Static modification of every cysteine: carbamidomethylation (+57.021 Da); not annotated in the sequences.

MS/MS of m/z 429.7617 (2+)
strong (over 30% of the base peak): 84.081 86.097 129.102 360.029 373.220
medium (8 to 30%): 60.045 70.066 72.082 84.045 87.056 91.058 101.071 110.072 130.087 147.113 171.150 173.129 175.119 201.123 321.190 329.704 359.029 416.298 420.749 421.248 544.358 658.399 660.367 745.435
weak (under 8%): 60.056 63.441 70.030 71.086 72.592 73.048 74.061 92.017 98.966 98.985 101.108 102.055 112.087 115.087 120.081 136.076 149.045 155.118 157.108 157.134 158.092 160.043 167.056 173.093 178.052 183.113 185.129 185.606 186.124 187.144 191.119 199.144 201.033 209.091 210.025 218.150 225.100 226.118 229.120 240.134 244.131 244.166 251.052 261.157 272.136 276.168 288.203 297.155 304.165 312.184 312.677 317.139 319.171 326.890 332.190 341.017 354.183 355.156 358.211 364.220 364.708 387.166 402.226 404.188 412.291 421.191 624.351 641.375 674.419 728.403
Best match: LSNQKLR
Est. probability: 0.99
Chemical formula: C36H67N13O11; Calculated monoisotopic mass: 857.5083 Da; Intensity explained: 48%; Observed mass: 857.509 Da; Order not shown by the fragments: none
Fragment matches: 175.119 y1, 288.203 y2, 416.298 y3, 544.358 y4, 658.399 y5, 329.704 y5++, 745.435 y6, 373.220 y6++, 201.123 b2, 157.108 y1-H2O, 158.092 y1-NH3, 641.375 y5-NH3, 321.190 y5-NH3++, 728.403 y6-NH3, 364.708 y6-NH3++, 183.113 b2-H2O, 297.155 b3-H2O, 173.129 a2, 421.248 parent-NH3++, 60.045 imm(S), 84.045 imm(Q-NH3), 84.081 imm(K-NH3), 86.097 imm(L/I), 87.056 imm(N), 101.071 imm(Q), 101.108 imm(K), 112.087 imm(R-NH3)

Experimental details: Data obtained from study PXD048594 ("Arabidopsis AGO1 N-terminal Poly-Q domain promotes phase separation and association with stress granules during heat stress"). This sample is of Arabidopsis thaliana origin. Recorded for this sample: material: seedlings, GFP immunoprecipitate. Enzymatic digestion was performed using trypsin. What were the spectra measured on? Q Exactive Plus.